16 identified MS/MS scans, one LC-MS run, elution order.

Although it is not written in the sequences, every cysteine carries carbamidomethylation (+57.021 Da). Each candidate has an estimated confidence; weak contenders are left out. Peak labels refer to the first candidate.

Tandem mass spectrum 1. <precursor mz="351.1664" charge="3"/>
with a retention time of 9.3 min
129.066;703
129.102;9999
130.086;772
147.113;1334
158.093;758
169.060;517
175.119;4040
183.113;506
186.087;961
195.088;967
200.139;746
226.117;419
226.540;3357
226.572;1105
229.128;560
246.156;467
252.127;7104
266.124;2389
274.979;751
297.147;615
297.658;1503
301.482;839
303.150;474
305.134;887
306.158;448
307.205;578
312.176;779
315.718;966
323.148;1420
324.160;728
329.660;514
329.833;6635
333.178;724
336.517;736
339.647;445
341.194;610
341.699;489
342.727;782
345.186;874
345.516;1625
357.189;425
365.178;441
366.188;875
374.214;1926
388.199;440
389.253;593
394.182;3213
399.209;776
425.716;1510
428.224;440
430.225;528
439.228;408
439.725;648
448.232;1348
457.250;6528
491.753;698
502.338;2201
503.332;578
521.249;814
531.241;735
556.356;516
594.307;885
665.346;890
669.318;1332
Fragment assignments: y1 +R (175.119), y2 +A (246.156), y3 +Q (374.214), y4 +M[Oxidation] (521.249), y5^2+ +H (329.660), y6^2+ +A (365.178), b2 +HG (195.088), b3 +Q (323.148), b4 +A (394.182), b5 +H (531.241), b5^2+ (266.124), b6^2+ +M[Oxidation] (339.647), y1-NH3 (158.093), y2-NH3 (229.128), y3-NH3 (357.189), y4-CH4SO (457.250), y5-CH4SO (594.307), y5-CH4SO^2+ (297.658), y6-CH4SO (665.346), y6-CH4SO^2+ (333.178), b3-H2O (305.134), a4 (366.188), prec-CH4SO^3+ (329.833)
Matches:
* HGQAHM[Oxidation]QAR (99%)
Modified residues: oxidation on M6
Mass error: -0.4 ppm
Intensity explained: 43%
Residues the ladder does not order: H1-G2

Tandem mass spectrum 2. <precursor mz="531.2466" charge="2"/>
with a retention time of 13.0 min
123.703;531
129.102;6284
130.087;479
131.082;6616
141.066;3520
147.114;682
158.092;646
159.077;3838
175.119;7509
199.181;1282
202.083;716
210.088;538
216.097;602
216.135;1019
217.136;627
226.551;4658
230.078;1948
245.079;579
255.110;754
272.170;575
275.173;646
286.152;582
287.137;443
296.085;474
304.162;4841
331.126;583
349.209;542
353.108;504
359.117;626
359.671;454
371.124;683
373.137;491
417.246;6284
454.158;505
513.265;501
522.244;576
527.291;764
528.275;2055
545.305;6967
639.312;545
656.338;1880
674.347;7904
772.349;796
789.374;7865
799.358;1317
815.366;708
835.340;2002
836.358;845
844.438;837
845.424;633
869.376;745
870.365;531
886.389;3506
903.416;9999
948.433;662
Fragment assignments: y1 +R (175.119), y2 +E (304.162), y3 +L (417.246), y4 +Q (545.305), y5 +E (674.347), y6 +D (789.374), y7 +N (903.416), b2 +GT (159.077), y1-NH3 (158.092), y2-H2O (286.152), y2-NH3 (287.137), y4-H2O (527.291), y4-NH3 (528.275), y5-H2O (656.338), y6-NH3 (772.349), y7-NH3 (886.389), b2-H2O (141.066), b3-H2O (255.110), b4-NH3 (371.124), a2 (131.082), prec-H2O^2+ (522.244), internal ND-CO (202.083), internal TN (216.097), internal ND (230.078), internal DE (245.079), internal TND (331.126), internal NDE (359.117), internal DEQ (373.137)
Matches:
* GTNDEQLER (99%)
Modified residues: none
Mass error: +0.1 ppm
Intensity explained: 74%
Residues the ladder does not order: G1-T2

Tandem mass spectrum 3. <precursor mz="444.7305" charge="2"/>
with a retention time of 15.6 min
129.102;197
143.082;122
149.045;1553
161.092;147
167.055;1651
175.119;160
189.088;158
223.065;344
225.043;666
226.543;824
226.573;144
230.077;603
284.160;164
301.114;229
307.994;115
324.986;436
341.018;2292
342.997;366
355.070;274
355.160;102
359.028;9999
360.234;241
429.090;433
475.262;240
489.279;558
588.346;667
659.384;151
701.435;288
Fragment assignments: y1 +R (175.119), y5 (489.279), y6 +V (588.346), y7 +A (659.384), b2 +DN (230.077), b3 +A (301.114)
Matches:
* DNAVGAVSR (90%)
Modified residues: none
Mass error: +0.4 ppm
Intensity explained: 10%
Residues the ladder does not order: D1-N2, G5-S8

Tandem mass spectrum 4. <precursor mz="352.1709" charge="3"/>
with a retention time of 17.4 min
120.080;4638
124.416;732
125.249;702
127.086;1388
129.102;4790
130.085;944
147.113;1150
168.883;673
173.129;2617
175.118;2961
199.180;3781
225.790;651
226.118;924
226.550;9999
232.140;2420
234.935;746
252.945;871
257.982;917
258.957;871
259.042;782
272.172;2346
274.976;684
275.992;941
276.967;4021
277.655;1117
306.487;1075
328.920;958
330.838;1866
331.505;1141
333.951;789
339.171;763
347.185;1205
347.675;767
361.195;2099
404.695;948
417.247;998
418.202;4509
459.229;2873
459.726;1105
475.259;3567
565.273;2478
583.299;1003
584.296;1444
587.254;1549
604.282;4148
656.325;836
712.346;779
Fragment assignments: y1 +R (175.118), y2 +G (232.140), y4 +GE (418.202), y5 +F (565.273), y6^2+ +K (347.185), y7^2+ +D (404.695), prec-CH4SO^3+ (330.838), Imm-F (120.080)
Matches:
* M[Oxidation]VDKFGEGR (99%)
Modified residues: oxidation on M1
Mass error: -0.4 ppm
Intensity explained: 24%
Residues the ladder does not order: M1-V2, G6-E7

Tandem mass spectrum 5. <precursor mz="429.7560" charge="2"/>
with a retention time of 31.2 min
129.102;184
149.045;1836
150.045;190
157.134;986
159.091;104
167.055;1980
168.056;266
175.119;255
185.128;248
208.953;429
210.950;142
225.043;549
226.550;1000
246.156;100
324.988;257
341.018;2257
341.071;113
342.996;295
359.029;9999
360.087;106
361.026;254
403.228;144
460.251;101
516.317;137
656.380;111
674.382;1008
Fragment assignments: y1 +R (175.119), y3 +VE (403.228), y4 +L (516.317), y6 +GT (674.382), b2 +AL (185.128), y6-H2O (656.380), a2 (157.134)
Matches:
* ALGTLVER (90%)
Modified residues: none
Mass error: +0.4 ppm
Intensity explained: 13%
Residues the ladder does not order: A1-L2, G3-T4, V6-E7

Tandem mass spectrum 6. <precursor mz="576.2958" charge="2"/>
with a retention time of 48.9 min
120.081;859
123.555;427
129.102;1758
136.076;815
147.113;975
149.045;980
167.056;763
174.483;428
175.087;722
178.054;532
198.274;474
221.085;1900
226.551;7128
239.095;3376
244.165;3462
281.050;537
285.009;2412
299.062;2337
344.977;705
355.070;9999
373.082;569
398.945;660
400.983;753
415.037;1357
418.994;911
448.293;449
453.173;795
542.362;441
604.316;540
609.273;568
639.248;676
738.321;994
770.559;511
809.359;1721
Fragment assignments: y1 +K (147.113), y2 +P (244.165), b4 (453.173), b5 +W (639.248), b6 +V (738.321), b7 +A (809.359), y1-H2O (129.102)
Matches:
* [Acetyl]-SAHDWVAVPK (99%)
Modified residues: acetylation on the N-terminus
Mass error: -0.1 ppm
Intensity explained: 20%
Residues the ladder does not order: S1-D4

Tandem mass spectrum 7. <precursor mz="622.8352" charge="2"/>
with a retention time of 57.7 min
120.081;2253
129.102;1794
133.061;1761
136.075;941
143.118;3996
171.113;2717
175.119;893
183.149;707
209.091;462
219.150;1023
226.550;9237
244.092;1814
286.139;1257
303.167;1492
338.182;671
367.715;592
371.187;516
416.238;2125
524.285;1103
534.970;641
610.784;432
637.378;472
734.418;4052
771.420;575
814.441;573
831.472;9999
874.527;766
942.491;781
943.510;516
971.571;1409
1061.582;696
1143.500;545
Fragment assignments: y1 +R (175.119), y4 +TFT (524.285), y6 +PI (734.418), y6^2+ (367.715), y7 +P (831.472), y7^2+ (416.238), b2 +GL (171.113), b3 +D (286.139), y7-NH3 (814.441), y8-NH3 (942.491), a2 (143.118), internal DQ (244.092), Imm-F (120.081)
Matches:
* GLDQPPITFTR (99%)
Modified residues: none
Mass error: -0.2 ppm
Intensity explained: 57%
Residues the ladder does not order: G1-L2, P6-I7, T8-T10

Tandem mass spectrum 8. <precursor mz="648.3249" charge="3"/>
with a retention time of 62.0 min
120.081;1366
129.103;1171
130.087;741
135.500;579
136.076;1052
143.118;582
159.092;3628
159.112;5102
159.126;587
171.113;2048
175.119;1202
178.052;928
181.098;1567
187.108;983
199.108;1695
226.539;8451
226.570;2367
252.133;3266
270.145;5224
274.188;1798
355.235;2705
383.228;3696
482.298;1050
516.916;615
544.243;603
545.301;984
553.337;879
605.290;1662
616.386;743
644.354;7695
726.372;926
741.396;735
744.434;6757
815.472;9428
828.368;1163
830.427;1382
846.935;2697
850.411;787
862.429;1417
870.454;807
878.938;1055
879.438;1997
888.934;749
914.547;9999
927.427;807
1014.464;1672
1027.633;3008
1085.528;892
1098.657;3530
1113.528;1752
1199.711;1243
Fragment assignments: y1 +R (175.119), y6 (644.354), y7 +W (830.427), y16^2+ (878.938), b2 +SV (187.108), b10 (1014.464), b11 +V (1113.528), y16-CH4SO^2+ (846.935), b9-NH3 (850.411), a2 (159.112), internal GPP (252.133), Imm-F (120.081), Imm-W (159.092), y16^2+ isotope (879.438)
Matches:
* SVSADRGPPM[Oxidation]VWPAPFGR (90%)
Modified residues: oxidation on M10
Mass error: +0.5 ppm
Intensity explained: 29%
Residues the ladder does not order: S1-V2, S3-M10, P13-G17

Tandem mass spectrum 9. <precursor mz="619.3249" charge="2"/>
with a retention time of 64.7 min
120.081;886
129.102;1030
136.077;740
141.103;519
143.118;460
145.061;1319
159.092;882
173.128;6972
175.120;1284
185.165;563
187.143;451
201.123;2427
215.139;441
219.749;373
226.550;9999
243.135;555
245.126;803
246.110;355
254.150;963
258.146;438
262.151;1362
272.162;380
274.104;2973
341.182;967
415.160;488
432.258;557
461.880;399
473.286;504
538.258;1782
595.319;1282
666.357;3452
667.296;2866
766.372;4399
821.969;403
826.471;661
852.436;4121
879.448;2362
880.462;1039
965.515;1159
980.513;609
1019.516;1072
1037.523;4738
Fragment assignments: y1 +R (175.120), y2 +S (262.151), y4 +FE (538.258), y5 +E (667.296), y6 +V (766.372), y7 +L (879.448), y8 +T (980.513), y9 +G (1037.523), b2 +SL (201.123), b3 +G (258.146), y2-NH3 (245.126), y9-H2O (1019.516), b4-H2O (341.182), a2 (173.128), internal TL-CO (187.143), internal TL (215.139), internal LGT-H2O (254.150), internal LGT (272.162), Imm-F (120.081)
Matches:
* SLGTLVEFESR (99%)
Modified residues: none
Mass error: +0.2 ppm
Intensity explained: 51%
Residues the ladder does not order: S1-L2, F8-E9
Likely also present: SGELWAYGISR (2+, m/z 619.81): b2 (145.061), b3 (274.104), y4 (432.258), y5 (595.319), y6 (666.357), y7 (852.436), y8 (965.515)

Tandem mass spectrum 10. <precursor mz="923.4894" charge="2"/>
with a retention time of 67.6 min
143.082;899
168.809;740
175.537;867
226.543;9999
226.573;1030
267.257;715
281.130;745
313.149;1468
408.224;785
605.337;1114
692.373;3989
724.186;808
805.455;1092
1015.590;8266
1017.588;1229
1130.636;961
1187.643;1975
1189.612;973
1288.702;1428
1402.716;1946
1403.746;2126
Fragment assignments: y5 (605.337), y6 +S (692.373), y7 +I (805.455), y9 +PL (1015.590), y10 +D (1130.636), y11 +G (1187.643), y12 +T (1288.702), y13 +N (1402.716), b2 +AA (143.082), b4-H2O (313.149)
Matches:
* AASTLNTGDPLISPYVAR (99%)
Modified residues: none
Mass error: +0.6 ppm
Intensity explained: 54%
Residues the ladder does not order: S3-L5, P10-L11, P14-R18

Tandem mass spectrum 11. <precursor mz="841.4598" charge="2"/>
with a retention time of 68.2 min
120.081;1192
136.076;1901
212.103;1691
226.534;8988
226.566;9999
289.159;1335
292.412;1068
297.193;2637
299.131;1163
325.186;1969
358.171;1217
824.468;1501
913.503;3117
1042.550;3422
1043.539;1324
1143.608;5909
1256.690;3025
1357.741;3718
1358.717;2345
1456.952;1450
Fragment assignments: y9 (913.503), y10 +E (1042.550), y11 +T (1143.608), y12 +L (1256.690), y13 +T (1357.741), b3 +GPG (212.103), b4 +L (325.186), y8-H2O (824.468), a4 (297.193)
Matches:
* GPGLTLTEATAVEPIGR (90%)
Modified residues: none
Mass error: +0.2 ppm
Intensity explained: 46%
Residues the ladder does not order: G1-G3, A9-R17

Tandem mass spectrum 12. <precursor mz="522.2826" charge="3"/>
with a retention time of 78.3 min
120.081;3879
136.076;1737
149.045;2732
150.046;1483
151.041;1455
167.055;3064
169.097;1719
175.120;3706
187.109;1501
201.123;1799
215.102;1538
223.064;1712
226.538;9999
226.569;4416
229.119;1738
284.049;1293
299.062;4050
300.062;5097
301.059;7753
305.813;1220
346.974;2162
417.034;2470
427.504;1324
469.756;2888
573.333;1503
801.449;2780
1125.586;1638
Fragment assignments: y1 +R (175.120), y5 (573.333), y7 +DL (801.449), y8^2+ +H (469.756), b2 +VD (215.102), a2 (187.109)
Matches:
* VDLLDAHDLLAVDR (90%)
Modified residues: none
Mass error: +0.2 ppm
Intensity explained: 18%
Residues the ladder does not order: V1-D2, L3-A6, D8-L9, L10-D13

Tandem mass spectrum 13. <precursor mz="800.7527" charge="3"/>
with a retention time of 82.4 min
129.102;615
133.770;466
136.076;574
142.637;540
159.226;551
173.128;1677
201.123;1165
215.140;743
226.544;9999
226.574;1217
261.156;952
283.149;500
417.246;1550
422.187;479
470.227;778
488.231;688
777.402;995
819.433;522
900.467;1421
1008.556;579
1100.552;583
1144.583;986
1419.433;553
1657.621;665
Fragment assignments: y2 +NK (261.156), y4 +GV (417.246), y15^2+ (777.402), y17^2+ +FV (900.467), y21^2+ (1100.552), b2 +IS (201.123), b5 +GET (488.231), y1-H2O (129.102), b5-H2O (470.227), a2 (173.128)
Matches:
* ISGETIFVTAEHEATNGIIGVNK (90%)
Modified residues: none
Mass error: +1.3 ppm
Intensity explained: 36%
Residues the ladder does not order: I1-S2, G3-T5, F7-V8, T9-I19, G20-V21, N22-K23

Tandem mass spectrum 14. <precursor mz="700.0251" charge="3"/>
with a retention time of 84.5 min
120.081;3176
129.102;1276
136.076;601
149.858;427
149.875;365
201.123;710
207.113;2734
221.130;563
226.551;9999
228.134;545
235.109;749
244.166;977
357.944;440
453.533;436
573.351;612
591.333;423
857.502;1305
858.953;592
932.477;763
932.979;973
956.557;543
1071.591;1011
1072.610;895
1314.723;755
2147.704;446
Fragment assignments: y4 (573.351), y8 (857.502), y9 +V (956.557), y10 +D (1071.591), y16^2+ (858.953), y17^2+ +F (932.477), b2 +SF (235.109), y11-H2O^2+ (591.333), a2 (207.113), internal GGI (228.134), Imm-F (120.081), y17^2+ isotope (932.979)
Matches:
* SFFTDAETKDVGGGIVLWR (90%)
Modified residues: none
Mass error: +0.2 ppm
Intensity explained: 43%
Residues the ladder does not order: S1-F2, T4-K9, G12-I15, V16-R19

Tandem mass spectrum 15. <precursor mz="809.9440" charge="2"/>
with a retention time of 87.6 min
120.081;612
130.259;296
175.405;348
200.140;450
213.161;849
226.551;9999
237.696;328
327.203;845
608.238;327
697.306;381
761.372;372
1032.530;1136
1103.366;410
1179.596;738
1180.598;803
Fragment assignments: y9 (1032.530), y10 +F (1179.596), b2 +LV (213.161), b3 +N (327.203), Imm-F (120.081), y10 isotope (1180.598)
Matches:
* LVNLFTQDIIDTAR (90%)
Modified residues: none
Mass error: +0.5 ppm
Intensity explained: 28%
Residues the ladder does not order: L1-V2, T6-R14

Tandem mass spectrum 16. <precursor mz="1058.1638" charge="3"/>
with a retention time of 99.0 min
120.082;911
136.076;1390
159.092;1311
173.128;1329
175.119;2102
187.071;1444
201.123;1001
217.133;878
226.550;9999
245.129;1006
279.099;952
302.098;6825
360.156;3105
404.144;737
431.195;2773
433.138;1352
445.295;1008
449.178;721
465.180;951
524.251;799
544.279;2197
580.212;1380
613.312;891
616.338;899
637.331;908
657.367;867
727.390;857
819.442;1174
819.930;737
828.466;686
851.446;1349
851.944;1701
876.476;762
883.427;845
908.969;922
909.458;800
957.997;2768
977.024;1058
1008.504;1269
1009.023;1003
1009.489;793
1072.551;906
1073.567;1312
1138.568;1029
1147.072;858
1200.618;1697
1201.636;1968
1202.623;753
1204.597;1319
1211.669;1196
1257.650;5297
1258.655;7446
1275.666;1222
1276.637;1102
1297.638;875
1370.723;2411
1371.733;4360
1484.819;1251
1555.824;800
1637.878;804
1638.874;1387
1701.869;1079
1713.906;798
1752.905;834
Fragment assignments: y1 +R (175.119), y4 +FSD (524.251), y5 +L (637.331), y10 (1275.666), y14 (1701.869), y14^2+ (851.446), y17^2+ +SLN (1008.504), b2 +DA (187.071), b3 +D (302.098), b4 +M (433.138), b5 +F (580.212), y3-NH3 (360.156), y10-H2O (1257.650), y11-H2O (1370.723), y11-NH3 (1371.733), y14-CH4SO^2+ (819.442), internal WDY (465.180), Imm-F (120.082), Imm-Y (136.076), Imm-W (159.092), y14^2+ isotope (851.944), y10-H2O isotope (1258.655)
Matches:
* DADMFWDYLSLNPESIHQIM[Oxidation]ILFSDR (90%)
Modified residues: oxidation on M20
Mass error: +0.4 ppm
Intensity explained: 47%
Residues the ladder does not order: D1-A2, W6-L9, S10-N12, P13-I16, H17-I21, F23-D25

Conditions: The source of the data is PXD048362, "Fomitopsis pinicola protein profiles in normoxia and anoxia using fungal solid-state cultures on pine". Sample from Fomitopsis pinicola. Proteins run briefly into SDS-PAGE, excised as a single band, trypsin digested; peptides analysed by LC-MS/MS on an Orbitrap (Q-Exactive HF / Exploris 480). Protease used: trypsin. Instrument | Orbitrap Exploris 480.